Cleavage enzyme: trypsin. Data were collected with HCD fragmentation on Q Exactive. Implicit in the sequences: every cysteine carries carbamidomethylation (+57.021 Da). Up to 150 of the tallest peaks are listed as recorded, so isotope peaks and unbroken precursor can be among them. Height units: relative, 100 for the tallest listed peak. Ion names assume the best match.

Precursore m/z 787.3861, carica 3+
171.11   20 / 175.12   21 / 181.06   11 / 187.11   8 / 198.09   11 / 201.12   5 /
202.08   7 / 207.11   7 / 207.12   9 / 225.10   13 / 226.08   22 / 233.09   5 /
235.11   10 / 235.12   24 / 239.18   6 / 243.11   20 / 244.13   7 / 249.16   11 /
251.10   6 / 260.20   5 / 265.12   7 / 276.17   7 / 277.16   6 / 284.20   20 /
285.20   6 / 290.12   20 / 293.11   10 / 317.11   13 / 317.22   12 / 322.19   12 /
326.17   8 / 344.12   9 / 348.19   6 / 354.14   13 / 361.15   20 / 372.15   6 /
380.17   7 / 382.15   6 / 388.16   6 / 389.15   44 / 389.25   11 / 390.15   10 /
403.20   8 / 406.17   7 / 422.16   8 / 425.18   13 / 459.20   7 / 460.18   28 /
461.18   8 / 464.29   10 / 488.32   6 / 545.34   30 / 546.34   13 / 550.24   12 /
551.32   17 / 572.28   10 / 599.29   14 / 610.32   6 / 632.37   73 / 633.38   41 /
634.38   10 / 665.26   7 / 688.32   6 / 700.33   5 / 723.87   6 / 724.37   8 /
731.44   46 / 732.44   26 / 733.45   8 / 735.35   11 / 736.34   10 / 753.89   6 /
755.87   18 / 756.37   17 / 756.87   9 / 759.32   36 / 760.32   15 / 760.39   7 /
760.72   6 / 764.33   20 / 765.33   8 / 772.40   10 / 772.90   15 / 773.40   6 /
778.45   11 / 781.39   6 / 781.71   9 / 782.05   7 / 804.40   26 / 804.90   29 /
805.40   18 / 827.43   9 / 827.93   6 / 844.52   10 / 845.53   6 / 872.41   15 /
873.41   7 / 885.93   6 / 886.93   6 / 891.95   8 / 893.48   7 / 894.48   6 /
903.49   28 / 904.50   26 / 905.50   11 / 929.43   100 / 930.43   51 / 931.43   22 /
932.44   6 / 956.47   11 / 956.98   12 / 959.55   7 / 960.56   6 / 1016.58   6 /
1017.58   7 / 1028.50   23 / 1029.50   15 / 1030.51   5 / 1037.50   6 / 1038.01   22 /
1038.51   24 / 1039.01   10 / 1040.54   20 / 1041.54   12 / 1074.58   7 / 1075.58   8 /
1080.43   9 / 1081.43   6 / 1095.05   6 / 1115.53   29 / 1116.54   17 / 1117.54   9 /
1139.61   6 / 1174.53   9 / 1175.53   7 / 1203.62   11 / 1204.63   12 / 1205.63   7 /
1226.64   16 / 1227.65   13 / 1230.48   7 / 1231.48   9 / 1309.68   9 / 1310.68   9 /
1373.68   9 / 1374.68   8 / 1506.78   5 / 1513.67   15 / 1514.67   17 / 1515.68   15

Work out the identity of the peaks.
y(2) +LK 260.20; y(3) +G 317.22; y(4) +F 464.29; y(5) +S 551.32; y(5)++ 276.17; y(7) +NI 778.45; y(8) +D 893.48; y(9) +F 1040.54; y(10) +V 1139.61; y(11) +S 1226.64; y(12) +M(+15.99) 1373.68; y(13)++ +H 755.87; y(14)++ +P 804.40; y(15)++ +Y 885.93; b(2) +QN 243.11; b(3) +Y 406.17; y(12)-CH4SO 1309.68; y(13)-CH4SO++ 723.87; y(14)-CH4SO++ 772.40; b(2)-H2O 225.10; b(2)-NH3 226.08; b(3)-H2O 388.16; b(3)-NH3 389.15; b(4)-H2O 459.20; b(4)-NH3 460.18; b(5)-H2O 572.28; b(6)-H2O 735.35; precursor-H2O+++ 781.39; int. YAL 348.19; int. PHM(+15.99) 382.15; b(3)-NH3 13C 390.15; b(4)-NH3 13C 461.18; y(13)-CH4SO++ 13C 724.37; y(13)++ 13C 756.37; y(13)++ 13C2 756.87; y(14)-CH4SO++ 13C 772.90; y(14)-CH4SO++ 13C2 773.40; precursor-H2O+++ 13C 781.71; precursor-H2O+++ 13C2 782.05; y(14)++ 13C 804.90; y(14)++ 13C2 805.40; y(8) 13C 894.48; y(9) 13C 1041.54; y(11) 13C 1227.65; y(12)-CH4SO 13C 1310.68; y(12) 13C 1374.68

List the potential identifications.
QNYALYPHM(+15.99)SVFDNISFGLK, confident, 99%

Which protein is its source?
Sugar-binding transport ATP-binding protein (COPRO5265_0369, B5Y7I8, Coprothermobacter proteolyticus), residues 82 to 101.

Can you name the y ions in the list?
y2, y3, y4, y5, y7, y8, y9, y10, y11, y12, y13, y14 and y15.

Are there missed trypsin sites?
No missed sites.

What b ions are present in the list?
b2 and b3.